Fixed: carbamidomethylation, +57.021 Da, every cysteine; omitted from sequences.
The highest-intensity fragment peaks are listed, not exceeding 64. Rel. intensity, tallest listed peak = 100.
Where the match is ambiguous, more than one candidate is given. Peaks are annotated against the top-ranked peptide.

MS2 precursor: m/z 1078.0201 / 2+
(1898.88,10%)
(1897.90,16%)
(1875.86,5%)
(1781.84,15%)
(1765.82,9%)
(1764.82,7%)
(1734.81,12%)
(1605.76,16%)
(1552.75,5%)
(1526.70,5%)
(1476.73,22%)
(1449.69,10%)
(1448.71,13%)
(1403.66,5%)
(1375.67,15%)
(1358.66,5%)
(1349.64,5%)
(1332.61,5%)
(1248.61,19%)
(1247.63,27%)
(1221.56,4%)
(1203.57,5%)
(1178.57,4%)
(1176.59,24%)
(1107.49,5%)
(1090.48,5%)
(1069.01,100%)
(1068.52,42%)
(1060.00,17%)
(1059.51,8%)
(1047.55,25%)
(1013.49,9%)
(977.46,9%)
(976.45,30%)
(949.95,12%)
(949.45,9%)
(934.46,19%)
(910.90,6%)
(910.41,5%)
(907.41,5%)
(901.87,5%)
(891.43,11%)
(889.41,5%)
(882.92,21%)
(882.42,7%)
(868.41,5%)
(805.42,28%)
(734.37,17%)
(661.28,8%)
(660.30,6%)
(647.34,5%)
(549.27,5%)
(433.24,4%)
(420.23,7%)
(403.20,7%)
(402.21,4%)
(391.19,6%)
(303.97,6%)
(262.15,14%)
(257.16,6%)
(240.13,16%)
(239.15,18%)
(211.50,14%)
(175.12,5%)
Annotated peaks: 175.12 [y1]; 262.15 [y2]; 391.19 [y3]; 647.34 [y5]; 734.37 [y6]; 805.42 [y7]; 934.46 [y8]; 1047.55 [y9]; 1176.59 [y10]; 1247.63 [y11]; 1375.67 [y12]; 1476.73 [y13]; 1605.76 [y14]; 1734.81 [y15]; 1897.90 [y16]; 949.45 [y16^2]; 1013.49 [y17^2]; 257.16 [b2]; 420.23 [b3]; 549.27 [b4]; 907.41 [b7]; 1107.49 [b9]; 1349.64 [b11]; 882.42 [b15^2]; 1358.66 [y12-NH3]; 239.15 [b2-H2O]; 240.13 [b2-NH3]; 402.21 [b3-H2O]; 403.20 [b3-NH3]; 660.30 [b5-H2O]; 661.28 [b5-NH3]; 889.41 [b7-H2O]; 1090.48 [b9-NH3]; 1203.57 [b10-NH3]; 1332.61 [b11-NH3]; 1403.66 [b12-NH3]; 1875.86 [b16-NH3]; 1068.52 [precursor-H2O^2]; 1069.01 [precursor-NH3^2]; 882.92 [b15^2+i]; 949.95 [y16^2+i]
Leading candidate: QKYEETQAELEASQKESR selected as M+1 (90%)
Formula: C89H144N26O36 | Theoretical neutral mass: 2153.0237 Da | Cleavages seen: 16 of 17 | Observed mass: 2154.026 Da (M+1 peak)

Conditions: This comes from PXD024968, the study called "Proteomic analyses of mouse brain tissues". The sample analysed here came from Mus musculus. The study examines brain proteome changes in a creatine transporter (Slc6a8) knockout mouse model of creatine transporter deficiency and the effect of intranasal dodecyl creatine ester treatment. Label-free proteomics was done on cortex, hippocampus, cerebellum, brain stem and muscle from wild-type, vehicle-treated knockout and treated knockout mice (8 per group). This run set holds vehicle-treated knockout and wild-type mice. Digested with trypsin. Fragmentation by HCD; spectra measured on Q Exactive HF.